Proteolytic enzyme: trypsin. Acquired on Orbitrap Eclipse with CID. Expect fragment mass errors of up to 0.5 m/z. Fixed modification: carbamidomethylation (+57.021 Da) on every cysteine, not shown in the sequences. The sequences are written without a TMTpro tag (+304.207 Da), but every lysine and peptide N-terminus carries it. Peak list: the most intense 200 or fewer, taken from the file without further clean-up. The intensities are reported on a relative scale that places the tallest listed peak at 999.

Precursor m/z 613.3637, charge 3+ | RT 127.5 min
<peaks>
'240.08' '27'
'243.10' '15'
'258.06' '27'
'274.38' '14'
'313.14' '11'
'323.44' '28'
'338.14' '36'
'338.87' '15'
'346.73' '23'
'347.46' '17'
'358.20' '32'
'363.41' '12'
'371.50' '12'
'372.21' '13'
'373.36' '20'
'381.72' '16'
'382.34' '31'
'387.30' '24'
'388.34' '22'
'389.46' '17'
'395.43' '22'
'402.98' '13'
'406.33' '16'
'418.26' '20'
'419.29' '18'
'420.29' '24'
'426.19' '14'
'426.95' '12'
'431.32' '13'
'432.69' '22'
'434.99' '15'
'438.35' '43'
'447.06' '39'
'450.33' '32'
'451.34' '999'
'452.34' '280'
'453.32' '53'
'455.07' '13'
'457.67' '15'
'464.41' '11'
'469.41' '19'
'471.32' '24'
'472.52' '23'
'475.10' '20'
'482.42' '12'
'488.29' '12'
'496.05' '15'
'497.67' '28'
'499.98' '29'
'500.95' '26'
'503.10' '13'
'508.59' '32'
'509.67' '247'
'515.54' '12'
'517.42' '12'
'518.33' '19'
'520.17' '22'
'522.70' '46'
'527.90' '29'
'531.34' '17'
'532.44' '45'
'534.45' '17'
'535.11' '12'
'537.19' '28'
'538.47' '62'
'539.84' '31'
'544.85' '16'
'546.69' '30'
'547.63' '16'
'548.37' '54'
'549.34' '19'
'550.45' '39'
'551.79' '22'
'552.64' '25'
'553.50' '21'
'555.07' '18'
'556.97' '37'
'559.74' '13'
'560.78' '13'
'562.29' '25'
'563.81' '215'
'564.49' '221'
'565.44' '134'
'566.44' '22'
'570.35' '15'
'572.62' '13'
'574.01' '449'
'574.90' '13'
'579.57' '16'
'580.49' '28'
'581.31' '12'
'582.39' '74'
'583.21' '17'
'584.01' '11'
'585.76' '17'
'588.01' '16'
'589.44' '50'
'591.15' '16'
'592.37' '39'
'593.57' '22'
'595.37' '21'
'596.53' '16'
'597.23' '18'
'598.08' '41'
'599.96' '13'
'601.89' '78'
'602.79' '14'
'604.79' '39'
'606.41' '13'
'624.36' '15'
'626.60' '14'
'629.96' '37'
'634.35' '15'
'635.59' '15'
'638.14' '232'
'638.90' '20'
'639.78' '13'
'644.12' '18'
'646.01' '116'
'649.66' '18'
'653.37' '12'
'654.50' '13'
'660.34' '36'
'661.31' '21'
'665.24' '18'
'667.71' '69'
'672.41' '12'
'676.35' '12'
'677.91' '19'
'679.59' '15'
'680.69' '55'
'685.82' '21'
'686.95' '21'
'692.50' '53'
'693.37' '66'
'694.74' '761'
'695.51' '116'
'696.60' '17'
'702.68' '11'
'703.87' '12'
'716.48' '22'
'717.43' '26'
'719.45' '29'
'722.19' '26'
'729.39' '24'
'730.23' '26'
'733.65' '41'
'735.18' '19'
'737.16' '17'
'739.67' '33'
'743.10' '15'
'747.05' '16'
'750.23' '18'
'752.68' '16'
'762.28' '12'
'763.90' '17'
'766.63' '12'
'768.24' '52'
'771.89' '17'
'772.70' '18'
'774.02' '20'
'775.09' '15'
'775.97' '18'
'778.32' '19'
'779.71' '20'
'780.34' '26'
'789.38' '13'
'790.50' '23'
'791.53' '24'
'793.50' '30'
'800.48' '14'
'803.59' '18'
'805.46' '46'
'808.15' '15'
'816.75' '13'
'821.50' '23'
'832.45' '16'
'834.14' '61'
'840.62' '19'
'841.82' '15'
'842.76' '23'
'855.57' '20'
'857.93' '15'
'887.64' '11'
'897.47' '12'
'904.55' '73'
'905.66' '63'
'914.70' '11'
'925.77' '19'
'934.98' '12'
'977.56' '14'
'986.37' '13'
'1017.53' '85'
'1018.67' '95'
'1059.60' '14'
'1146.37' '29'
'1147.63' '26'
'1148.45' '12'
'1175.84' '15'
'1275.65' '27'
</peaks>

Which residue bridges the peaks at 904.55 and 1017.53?
Difference 112.98, in line with leucine or isoleucine (L/I) (residue mass 113.08).

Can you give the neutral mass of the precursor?
1837.069 Da = 3 × (m/z − 1.00728).

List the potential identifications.
#1 ILEEDLEQIK (99%)

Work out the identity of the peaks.
y1 (451.34); y2 (564.49); y3 (692.50); y4 (821.50); b1 (418.26); b5 (904.55); b6 (1017.53); b6^2 (509.67); b7^2 (574.01); b8^2 (638.14); b9^2 (694.74); y1 isotope (452.34)